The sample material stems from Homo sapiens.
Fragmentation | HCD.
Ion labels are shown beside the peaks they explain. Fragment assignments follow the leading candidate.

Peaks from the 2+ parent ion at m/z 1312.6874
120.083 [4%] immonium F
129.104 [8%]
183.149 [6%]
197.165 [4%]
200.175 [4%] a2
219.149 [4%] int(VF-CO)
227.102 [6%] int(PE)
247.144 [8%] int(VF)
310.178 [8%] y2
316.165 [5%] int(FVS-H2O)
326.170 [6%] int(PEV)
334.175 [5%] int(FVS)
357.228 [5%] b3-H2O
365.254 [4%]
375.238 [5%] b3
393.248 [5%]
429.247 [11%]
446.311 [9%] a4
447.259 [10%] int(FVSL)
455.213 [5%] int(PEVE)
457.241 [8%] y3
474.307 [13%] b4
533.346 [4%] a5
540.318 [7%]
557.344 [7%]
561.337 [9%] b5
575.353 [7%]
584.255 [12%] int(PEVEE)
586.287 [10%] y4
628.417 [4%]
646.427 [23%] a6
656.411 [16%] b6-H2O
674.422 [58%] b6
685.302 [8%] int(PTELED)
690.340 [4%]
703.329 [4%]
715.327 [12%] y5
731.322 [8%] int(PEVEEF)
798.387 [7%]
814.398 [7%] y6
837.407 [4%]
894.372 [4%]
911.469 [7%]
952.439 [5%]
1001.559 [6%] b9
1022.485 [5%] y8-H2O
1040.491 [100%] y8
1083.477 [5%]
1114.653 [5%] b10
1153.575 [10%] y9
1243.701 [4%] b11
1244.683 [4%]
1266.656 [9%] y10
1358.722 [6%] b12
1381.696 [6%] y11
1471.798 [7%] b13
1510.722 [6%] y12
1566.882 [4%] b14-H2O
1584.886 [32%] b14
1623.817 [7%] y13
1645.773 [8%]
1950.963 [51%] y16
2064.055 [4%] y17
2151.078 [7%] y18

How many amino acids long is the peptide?
22 residues in total.

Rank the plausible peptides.
KVFVSLPTELEDLIPEVEEFYK
Confidence: high, 99%

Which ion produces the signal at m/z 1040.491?
The peak at m/z 1040.491 is y8: the last 8 residues (PEVEEFYK), charge 1+.

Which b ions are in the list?
b3, b4, b5, b6, b9, b10, b11, b12, b13 and b14.

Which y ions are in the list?
y2, y3, y4, y5, y6, y8, y9, y10, y11, y12, y13, y16, y17 and y18.

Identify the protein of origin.
Cullin-5 (CUL5, Q93034), residues 542 to 563.